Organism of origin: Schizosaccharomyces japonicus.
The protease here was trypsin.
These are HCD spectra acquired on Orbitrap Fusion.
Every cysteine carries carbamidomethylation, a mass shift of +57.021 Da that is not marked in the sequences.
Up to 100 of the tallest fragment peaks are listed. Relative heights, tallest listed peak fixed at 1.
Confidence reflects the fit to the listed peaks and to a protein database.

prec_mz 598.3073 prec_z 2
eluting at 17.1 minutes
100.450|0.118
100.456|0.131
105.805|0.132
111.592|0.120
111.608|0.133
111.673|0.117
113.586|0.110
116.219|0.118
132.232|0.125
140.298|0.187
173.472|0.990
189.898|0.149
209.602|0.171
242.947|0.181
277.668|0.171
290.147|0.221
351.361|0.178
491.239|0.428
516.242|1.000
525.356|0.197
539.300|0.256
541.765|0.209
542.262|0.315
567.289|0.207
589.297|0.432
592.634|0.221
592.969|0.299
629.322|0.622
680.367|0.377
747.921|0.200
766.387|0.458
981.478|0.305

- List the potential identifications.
  ITNTHLPEDR
ID confidence: confident
Close rivals: none

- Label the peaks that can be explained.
  y2 = 290.15, y8(2+) = 491.24, y4 = 516.24, y9(2+) = 541.77, b5 = 567.29, p-18(2+) = 589.30, y5 = 629.32, b6 = 680.37, y6 = 766.39, y8 = 981.48

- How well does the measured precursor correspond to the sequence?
  The computed m/z is 598.3069; the error is therefore +0.6 ppm.

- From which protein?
  Fatty acid synthase subunit beta (fas1, B6K5Y1), residues 355 to 364.